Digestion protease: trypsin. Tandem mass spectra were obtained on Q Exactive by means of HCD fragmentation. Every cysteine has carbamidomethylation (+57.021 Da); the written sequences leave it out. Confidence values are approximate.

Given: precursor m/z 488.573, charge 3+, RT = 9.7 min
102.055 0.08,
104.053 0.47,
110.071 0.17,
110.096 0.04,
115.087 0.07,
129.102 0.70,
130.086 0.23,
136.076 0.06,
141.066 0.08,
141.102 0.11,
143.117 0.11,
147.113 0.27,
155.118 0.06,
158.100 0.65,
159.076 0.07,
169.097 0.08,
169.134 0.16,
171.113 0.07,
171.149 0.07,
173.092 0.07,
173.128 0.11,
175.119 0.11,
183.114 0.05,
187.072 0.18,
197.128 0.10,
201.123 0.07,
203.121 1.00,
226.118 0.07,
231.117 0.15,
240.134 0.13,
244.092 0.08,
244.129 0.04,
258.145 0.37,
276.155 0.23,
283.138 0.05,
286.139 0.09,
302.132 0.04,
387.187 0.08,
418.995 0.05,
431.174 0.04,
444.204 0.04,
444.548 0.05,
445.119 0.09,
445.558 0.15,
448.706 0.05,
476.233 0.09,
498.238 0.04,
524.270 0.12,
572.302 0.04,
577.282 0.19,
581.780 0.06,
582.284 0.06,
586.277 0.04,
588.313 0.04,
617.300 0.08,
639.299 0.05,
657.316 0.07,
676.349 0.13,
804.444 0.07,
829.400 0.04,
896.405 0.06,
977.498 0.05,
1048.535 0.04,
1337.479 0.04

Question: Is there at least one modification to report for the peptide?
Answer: None.

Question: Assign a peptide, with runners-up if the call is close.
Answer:
1. MVADAGDKVTAEEK	99%

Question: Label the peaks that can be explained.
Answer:
m/z 102.06: E immonium
m/z 104.05: M immonium
m/z 129.10: y1-H2O
m/z 130.09: y1-NH3
m/z 143.12: internal-VA-CO
m/z 147.11: y1
m/z 159.08: internal-AD-CO
m/z 171.11: internal-VA
m/z 173.09: internal-TA
m/z 173.13: internal-VT-CO
m/z 183.11: internal-VT-H2O
m/z 187.07: internal-AD
m/z 201.12: internal-VT
m/z 203.12: a2
m/z 231.12: b2
m/z 244.09: internal-DAG
m/z 244.13: internal-DK
m/z 258.15: y2-H2O
m/z 276.16: y2
m/z 286.14: internal-VAD
m/z 302.13: internal-TAE
m/z 387.19: y3-H2O
m/z 431.17: internal-TAEE
m/z 476.23: y4
m/z 524.27: y10²⁺
m/z 577.28: y5
m/z 581.78: y11²⁺
m/z 582.28: y11²⁺ M+1
m/z 617.30: y12²⁺
m/z 676.35: y6
m/z 804.44: y7

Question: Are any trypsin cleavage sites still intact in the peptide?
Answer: Yes, 1: after K8.

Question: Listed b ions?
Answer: b2.

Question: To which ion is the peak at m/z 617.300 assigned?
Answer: The annotation at m/z 617.300 is y12²⁺, which stands for the last 12 residues (ADAGDKVTAEEK), charge 2+.

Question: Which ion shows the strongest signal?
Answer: At m/z 203.121 the ion is a2, which denotes the first 2 residues (MV), charge 1+, minus CO.